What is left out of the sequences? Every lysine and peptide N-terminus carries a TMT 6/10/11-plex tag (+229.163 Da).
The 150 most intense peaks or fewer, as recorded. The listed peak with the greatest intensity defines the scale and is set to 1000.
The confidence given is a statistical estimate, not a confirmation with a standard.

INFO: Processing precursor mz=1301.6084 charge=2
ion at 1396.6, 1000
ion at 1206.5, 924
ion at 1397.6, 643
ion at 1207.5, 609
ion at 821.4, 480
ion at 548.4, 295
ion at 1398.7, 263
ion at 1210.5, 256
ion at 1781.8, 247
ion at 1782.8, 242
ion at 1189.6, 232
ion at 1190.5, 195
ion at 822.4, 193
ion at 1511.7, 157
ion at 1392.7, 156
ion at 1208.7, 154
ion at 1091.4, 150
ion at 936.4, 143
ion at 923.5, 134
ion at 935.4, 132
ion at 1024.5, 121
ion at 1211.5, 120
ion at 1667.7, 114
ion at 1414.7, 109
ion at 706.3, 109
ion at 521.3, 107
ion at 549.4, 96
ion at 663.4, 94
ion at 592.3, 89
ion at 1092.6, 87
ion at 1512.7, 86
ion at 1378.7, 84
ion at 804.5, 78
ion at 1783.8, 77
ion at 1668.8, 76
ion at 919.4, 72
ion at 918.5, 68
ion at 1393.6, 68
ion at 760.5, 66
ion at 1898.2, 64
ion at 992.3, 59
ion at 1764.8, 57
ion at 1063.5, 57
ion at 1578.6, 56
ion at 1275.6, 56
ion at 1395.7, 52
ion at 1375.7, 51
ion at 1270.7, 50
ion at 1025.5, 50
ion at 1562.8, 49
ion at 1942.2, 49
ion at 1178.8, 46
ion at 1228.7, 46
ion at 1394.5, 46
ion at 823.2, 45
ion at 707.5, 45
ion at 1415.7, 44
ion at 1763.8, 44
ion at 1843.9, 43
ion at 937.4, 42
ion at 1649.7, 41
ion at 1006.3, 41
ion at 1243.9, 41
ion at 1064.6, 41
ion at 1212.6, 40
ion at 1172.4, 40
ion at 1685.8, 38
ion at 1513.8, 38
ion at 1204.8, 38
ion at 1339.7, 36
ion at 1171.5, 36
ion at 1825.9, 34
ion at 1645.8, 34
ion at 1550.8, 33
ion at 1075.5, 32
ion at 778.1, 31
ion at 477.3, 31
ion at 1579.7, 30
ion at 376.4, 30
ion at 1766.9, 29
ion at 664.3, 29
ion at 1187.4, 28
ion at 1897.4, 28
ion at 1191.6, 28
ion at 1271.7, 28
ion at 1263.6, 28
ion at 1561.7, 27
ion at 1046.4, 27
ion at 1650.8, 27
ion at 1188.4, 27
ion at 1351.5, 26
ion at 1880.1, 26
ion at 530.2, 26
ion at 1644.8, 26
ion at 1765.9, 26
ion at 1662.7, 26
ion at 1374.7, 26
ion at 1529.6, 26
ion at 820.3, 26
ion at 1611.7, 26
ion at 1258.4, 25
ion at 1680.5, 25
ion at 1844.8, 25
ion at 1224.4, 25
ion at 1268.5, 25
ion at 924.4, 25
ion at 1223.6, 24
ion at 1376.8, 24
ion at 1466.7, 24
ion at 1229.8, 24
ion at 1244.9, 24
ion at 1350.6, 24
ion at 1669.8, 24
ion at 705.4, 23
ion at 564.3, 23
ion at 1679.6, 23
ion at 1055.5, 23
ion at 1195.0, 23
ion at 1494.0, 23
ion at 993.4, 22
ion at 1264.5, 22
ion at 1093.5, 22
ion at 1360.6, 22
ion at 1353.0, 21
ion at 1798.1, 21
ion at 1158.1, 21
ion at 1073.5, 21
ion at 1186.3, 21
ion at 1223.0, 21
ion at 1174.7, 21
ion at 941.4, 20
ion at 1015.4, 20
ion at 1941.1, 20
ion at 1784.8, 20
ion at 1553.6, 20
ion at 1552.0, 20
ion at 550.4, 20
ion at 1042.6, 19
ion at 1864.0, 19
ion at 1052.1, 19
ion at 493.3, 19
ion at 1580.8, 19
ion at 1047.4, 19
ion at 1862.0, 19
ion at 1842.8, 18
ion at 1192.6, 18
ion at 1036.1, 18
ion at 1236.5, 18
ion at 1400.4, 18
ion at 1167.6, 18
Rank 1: QYANDNGVDGEWTYD(-h2o)DATK - moderate, 80%; alternatively QYANDNGVDGEWTYDD(-h2o)ATK - very low, 5%
These differ only in where the modification sits.
Taxon: Streptococcus sp.
Explained peaks for the first candidate:
376.4: y1
477.3: y2
493.3: a2
521.3: b2
548.4: y3
549.4: y3 13C
564.3: a3
592.3: b3
663.4: y4
664.3: y4 13C
706.3: b4
707.5: b4 13C
760.5: y5
821.4: b5
822.4: b5 13C
918.5: b6-NH3
923.5: y6
924.4: y6 13C
935.4: b6
1024.5: y7
1025.5: y7 13C
1063.5: a8
1073.5: b8-H2O
1091.4: b8
1092.6: b8 13C
1189.6: b9-NH3
1190.5: b9-NH3 13C
1206.5: b9
1207.5: b9 13C
1210.5: y8
1211.5: y8 13C
1263.6: b10
1264.5: b10 13C
1392.7: b11
1393.6: b11 13C
1396.6: y10
1397.6: y10 13C
1511.7: y11
1512.7: y11 13C
1561.7: b12-NH3
1578.6: b12
1579.7: b12 13C
1649.7: y13-H2O
1662.7: b13-NH3
1667.7: y13
1668.8: y13 13C
1763.8: y14-H2O
1764.8: y14-NH3
1765.9: y14-NH3 13C
1781.8: y14
1782.8: y14 13C
1825.9: b14-NH3
1842.8: b14

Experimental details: This one is from Homo sapiens. Sample conditions: extract: KDM4C chromatin immunoprecipitation (RIME). Proteins were subjected to digestion with trypsin. Fragmentation was carried out by CID, with LTQ Orbitrap Velos as the instrument. The fragment scans are low resolution (about ±0.5 m/z).